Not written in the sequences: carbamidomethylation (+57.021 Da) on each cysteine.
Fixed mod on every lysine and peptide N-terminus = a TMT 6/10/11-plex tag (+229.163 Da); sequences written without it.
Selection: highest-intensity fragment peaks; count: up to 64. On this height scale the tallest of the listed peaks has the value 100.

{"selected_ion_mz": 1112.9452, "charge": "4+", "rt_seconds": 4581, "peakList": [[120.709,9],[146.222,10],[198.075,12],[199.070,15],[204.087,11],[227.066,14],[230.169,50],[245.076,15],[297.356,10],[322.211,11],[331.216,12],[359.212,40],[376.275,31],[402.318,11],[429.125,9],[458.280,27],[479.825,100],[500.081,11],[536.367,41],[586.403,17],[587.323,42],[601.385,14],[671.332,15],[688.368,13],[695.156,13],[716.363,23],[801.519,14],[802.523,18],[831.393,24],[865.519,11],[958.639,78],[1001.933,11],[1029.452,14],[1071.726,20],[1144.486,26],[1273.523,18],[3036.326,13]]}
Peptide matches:
* EVEEDS[+79.9663]EDEEMS[+79.9663]EDEEDDS[+79.9663]S[+79.9663]GEEVVIPQKK, 85%
Modified residues: phosphorylation on S6, phosphorylation on S12, phosphorylation on S19 and phosphorylation on S20; Formula: C161[13C]12H277N36[15N]3O86P4S; Intensity explained: 71%; Backbone bonds with an ion: 8 of 29; Protein's organism: Homo sapiens; Measured neutral mass: 4447.752 Da; Residues the ladder does not order: S6-V25, P27-K29
Fragment assignments:
int(ED-H2O): 227.066
intact tag: 230.169
int(ED): 245.076
a1: 331.216
b1: 359.212
y1: 376.275
b2: 458.280
y4 2+: 479.825
y5 2+: 536.367
b3: 587.323
a4: 688.368
b4: 716.363
b5: 831.393
y4: 958.639
b7-H3PO4: 1029.452
y5: 1071.726
b8-H3PO4: 1144.486
b9-H3PO4: 1273.523

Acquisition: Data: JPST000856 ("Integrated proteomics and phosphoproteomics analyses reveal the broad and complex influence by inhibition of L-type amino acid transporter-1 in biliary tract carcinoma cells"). Taxon: Homo sapiens. Sample details: strain: HuCCT1; material: biliary tract cancer cells; extract: IMAC phosphopeptide enrichment. Protease: trypsin. Instrument = Q Exactive.